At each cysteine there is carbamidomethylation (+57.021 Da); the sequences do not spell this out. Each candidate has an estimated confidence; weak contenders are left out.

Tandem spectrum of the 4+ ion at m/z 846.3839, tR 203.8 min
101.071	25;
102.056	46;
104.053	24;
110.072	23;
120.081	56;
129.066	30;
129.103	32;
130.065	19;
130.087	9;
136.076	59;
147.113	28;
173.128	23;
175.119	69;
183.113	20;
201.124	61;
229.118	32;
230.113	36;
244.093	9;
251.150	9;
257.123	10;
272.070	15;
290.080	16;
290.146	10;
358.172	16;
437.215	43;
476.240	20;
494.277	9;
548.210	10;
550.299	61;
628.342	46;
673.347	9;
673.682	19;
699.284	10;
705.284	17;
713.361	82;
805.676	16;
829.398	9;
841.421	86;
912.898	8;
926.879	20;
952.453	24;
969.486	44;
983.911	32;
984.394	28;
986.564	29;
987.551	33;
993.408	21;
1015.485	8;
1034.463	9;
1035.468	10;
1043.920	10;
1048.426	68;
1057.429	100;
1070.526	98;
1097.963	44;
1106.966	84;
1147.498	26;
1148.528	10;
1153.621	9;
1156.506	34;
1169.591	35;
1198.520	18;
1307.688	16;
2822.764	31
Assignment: ECEDTHLGEEVDRNWNEVVTQQYLFDR via the M+1 peak (confidence 0.90)
Modifications: only the fixed ones
Theoretical neutral mass: 3380.5004 Da
Matched intensity: 76%
From protein: Nardilysin (NRDC, O43847)
Organism: Homo sapiens
Fragment annotation: 175.119 y_1 | 290.146 y_2 | 437.215 y_3 | 550.299 y_4 | 713.361 y_5 | 841.421 y_6 | 969.486 y_7 | 1070.526 y_8 | 1169.591 y_9 | 290.080 b_2 | 1057.429 b_17 2+ | 705.284 b_17 3+ | 1106.966 b_18 2+ | 1156.506 b_19 2+ | 952.453 y_7-NH3 | 476.240 y_7-H2O 2+ | 272.070 b_2-H2O | 926.879 b_15-H2O 2+ | 983.911 b_16-H2O 2+ | 984.394 b_16-NH3 2+ | 1048.426 b_17-H2O 2+ | 1097.963 b_18-H2O 2+ | 1147.498 b_19-H2O 2+ | 1198.520 b_20-NH3 2+ | 102.056 a_1 | 173.128 int VT-CO | 183.113 int VT-H2O | 201.124 int VT | 229.118 int EV | 230.113 int TQ | 244.093 int NE | 251.150 int HL | 257.123 int QQ | 358.172 int TQQ | 101.071 Imm-Q | 110.072 Imm-H | 120.081 Imm-F | 136.076 Imm-Y

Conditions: Species sampled: Homo sapiens. Experimental condition: material: cell line; strain: TOV112D. The protease used was trypsin. Fragmented by HCD.